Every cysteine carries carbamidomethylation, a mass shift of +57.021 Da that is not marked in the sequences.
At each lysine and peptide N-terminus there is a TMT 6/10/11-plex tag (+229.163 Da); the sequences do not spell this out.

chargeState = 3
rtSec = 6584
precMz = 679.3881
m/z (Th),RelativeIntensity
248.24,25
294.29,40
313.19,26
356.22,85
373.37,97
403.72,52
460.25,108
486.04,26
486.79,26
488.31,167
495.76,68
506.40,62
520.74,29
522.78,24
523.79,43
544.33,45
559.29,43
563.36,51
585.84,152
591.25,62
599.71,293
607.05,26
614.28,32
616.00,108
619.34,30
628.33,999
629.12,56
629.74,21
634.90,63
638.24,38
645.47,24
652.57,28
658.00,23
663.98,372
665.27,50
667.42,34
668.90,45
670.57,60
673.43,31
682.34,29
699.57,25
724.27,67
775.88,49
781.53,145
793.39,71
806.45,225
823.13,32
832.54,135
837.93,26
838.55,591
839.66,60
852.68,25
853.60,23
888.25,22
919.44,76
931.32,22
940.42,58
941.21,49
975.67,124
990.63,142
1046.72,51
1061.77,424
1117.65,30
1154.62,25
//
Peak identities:
373.37  y3
781.53  y7
838.55  y8
975.67  y9
488.31  y9^2
1046.72  y10
1117.65  y11
616.00  y12^2
563.36  b3
806.45  b5
460.25  b6^2
990.63  b7
1061.77  b8
599.71  b9^2
628.33  b10^2
832.54  b14^2
356.22  y3-17
839.66  y8 iso1
Peptide call: GYINELAAHGVPVIPTR (very strong, 99%)
Modified residues: only the fixed ones; Molecular formula: C90[13C]4H151N24[15N]O25; Monoisotopic mass: 2035.1417 Da; Precursor error: +0.4 ppm; Intensity explained: 63%; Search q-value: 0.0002; From protein: O-ureido-D-serine cyclo-ligase (PAPYR_1461, A0ABQ8URQ4); Protein's organism: Paratrimastix pyriformis; Precursor neutral mass: 2035.142 Da

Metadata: Species: Paratrimastix pyriformis. The sample: material: cells; tmt channels: differential centrifugation subcellular fractions (LOPIT). Peptides were produced with trypsin as the protease. Fragmentation: CID; instrument: Orbitrap Fusion. Expect fragment mass errors of up to 0.5 m/z.